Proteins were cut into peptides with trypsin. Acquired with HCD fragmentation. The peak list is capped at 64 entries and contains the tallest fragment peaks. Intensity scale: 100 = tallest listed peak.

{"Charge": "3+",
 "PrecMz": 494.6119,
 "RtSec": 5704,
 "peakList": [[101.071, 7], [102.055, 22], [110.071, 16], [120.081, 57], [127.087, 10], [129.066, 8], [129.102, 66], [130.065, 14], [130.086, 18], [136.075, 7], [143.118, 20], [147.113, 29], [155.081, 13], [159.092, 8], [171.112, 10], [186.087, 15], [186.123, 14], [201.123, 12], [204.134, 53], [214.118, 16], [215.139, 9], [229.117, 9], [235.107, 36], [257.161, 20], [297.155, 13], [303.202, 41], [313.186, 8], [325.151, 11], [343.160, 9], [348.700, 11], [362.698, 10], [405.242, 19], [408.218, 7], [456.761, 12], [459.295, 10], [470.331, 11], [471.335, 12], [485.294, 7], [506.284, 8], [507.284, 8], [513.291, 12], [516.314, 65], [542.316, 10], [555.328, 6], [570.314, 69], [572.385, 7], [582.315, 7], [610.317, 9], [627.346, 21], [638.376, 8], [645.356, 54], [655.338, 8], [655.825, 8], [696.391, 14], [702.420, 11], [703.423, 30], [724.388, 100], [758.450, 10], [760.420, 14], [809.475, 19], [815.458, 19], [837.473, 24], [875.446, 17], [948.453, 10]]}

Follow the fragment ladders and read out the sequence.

The precursor, m/z 494.6119 with charge state 3+, has neutral mass 1480.814 Da.

The y ions, taken from the C-terminus, build up from water plus a proton (19.018):
y1 147.113: +128.095 = K
y2 204.134: +57.021 = G
y3 303.202: +99.068 = V
y? 459.295: +156.093 = a gap consistent with R, or G + V
y? 516.314: +57.019 = G
y? 645.356: +129.042 = E
y? 815.458: +170.102 = a gap consistent with A + V, or G + L/I
Interval from the last y ion to the full peptide (MH+): 666.36 = an open gap

Start at 1.007 (a proton) and follow the b series from the N-terminus:
b? 513.291: +512.284 = an open gap
b? 570.314: +57.023 = G
b? 724.388: +154.074 = a gap consistent with G + P
b? 837.473: +113.085 = L/I

Between the cleavages of b 570.314 and y 815.458, by the precursor mass: 97.06 = P
Between the cleavages of b 724.388 and y 815.458, by the precursor mass: 57.02 = G

Putting the steps together: {512.284}GPGLEG{156.093}VGK. This is not a full sequence. Each L may be isoleucine.

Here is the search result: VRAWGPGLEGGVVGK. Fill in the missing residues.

512.284: VRAW, 512.286 by calculation
156.093: GV, 156.090 by calculation
Calculated mass 1480.815 Da; observed 1480.814 Da.

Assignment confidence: secure, 99%
Ion assignments:
147.11 → y1
204.13 → y2
303.20 → y3
459.30 → y5
516.31 → y6
645.36 → y7
815.46 → y9
456.76 → y10++
513.29 → b4
570.31 → b5
724.39 → b7
362.70 → b7++
837.47 → b8
129.10 → y1-H2O
130.09 → y1-NH3
186.12 → y2-H2O
627.35 → y7-H2O
120.08 → b2-NH3++
485.29 → a4
542.32 → a5
696.39 → a7
809.48 → a8
127.09 → internal GP-CO
143.12 → internal GL-CO
155.08 → internal GP
171.11 → internal GL
214.12 → internal GGV
313.19 → internal GGVV
343.16 → internal EGGV
102.06 → imm E
159.09 → imm W